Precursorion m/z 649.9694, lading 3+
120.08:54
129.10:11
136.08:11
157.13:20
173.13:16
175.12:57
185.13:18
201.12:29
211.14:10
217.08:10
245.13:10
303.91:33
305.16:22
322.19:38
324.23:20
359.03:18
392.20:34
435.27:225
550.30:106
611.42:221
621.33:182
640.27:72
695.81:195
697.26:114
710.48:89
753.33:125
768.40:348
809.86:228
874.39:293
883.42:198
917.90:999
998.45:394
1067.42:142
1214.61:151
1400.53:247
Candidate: ISELDDAAIDDFADLFR with a sodium ion in place of a proton (+21.982 Da) (unlocalised)
Confidence in the match: 0.90
Protein match: Uncharacterized protein (PPAR00522_LOCUS17100, A0A7S0YMV7)
Residues: 471-487
Observed mass: 1946.886 Da
Interpreted peaks: 120.08 -> immonium F; 157.13 -> int AI-CO; 173.13 -> a2; 175.12 -> y1; 185.13 -> int AI; 201.12 -> b2; 217.08 -> int SE; 305.16 -> y2-NH3; 322.19 -> y2; 435.27 -> y3; 550.30 -> y4; 621.33 -> y5; 695.81 -> y12^2; 753.33 -> y13^2; 768.40 -> y6; 809.86 -> y14^2; 874.39 -> y15^2; 883.42 -> y7; 917.90 -> y16^2; 998.45 -> y8

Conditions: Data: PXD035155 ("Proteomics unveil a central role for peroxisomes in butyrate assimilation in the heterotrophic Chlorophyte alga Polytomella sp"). This one is from Polytomella sp. SAG 198.80. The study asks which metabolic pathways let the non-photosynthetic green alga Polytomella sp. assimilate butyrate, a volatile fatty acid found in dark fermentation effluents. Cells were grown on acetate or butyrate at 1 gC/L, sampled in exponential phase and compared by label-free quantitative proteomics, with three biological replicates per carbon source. Sample details: strain: SAG 198.80; material: cells; medium: HAP medium with acetate (1 gC/L); time: exponential growth phase. The proteins had been digested by trypsin. Tandem mass spectra were obtained on Q Exactive HF.